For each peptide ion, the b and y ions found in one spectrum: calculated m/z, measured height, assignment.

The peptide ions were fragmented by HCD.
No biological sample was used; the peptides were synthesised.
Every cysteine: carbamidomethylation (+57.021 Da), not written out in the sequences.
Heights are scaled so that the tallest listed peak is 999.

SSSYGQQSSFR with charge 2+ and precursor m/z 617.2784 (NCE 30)
175.071 , 130 <b2> / 175.119 , 80 <y1> / 262.103 , 70 <b3> / 322.187 , 50 <y2> / 376.688 , 30 <y6^2+>
405.199 , 10 <y7^2+> / 409.219 , 110 <y3> / 425.167 , 10 <b4> / 486.730 , 90 <y8^2+> / 496.251 , 290 <y4>
530.246 , 40 <y9^2+> / 610.247 , 10 <b6> / 624.310 , 320 <y5> / 752.369 , 210 <y6> / 809.390 , 999 <y7>
972.453 , 260 <y8> / 1059.485 , 200 <y9>

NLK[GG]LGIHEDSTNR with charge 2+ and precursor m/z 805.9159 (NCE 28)
175.119 , 110 <y1> / 228.134 , 50 <b2> / 390.210 , 70 <y3> / 470.272 , 539 <b3> / 477.242 , 350 <y4>
583.356 , 250 <b4> / 592.269 , 170 <y5> / 692.352 , 769 <y11^2+> / 721.311 , 210 <y6> / 748.894 , 380 <y12^2+>
753.462 , 230 <b6> / 858.370 , 629 <y7> / 890.521 , 150 <b7> / 971.454 , 160 <y8> / 1028.476 , 999 <y9>
1134.590 , 140 <b9> / 1141.560 , 839 <y10> / 1383.698 , 110 <y11>

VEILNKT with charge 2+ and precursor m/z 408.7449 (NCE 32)
120.066 , 260 <y1> / 229.118 , 999 <b2> / 238.147 , 20 <y4^2+> / 248.160 , 470 <y2> / 342.202 , 60 <b3>
362.203 , 440 <y3> / 475.287 , 410 <y4> / 588.372 , 450 <y5> / 717.414 , 210 <y6>

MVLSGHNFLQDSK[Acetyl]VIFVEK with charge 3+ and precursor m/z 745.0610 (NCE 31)
147.113 , 330 <y1> / 231.116 , 939 <b2> / 276.155 , 519 <y2> / 344.200 , 80 <b3> / 375.224 , 370 <y3>
443.716 , 50 <b8^2+> / 452.779 , 50 <y7^2+> / 522.292 , 999 <y4> / 625.313 , 70 <b6> / 635.376 , 839 <y5>
734.445 , 809 <y6> / 739.356 , 210 <b7> / 856.445 , 60 <b15^2+> / 886.424 , 490 <b8> / 901.975 , 80 <y15^2+>
904.550 , 370 <y7> / 945.491 , 300 <y16^2+> / 991.582 , 420 <y8> / 999.508 , 450 <b9> / 1002.033 , 679 <y17^2+>
1051.568 , 240 <y18^2+> / 1106.609 , 619 <y9> / 1234.668 , 300 <y10> / 1242.594 , 190 <b11> / 1347.752 , 210 <y11>
1494.820 , 60 <y12> / 1608.863 , 70 <y13>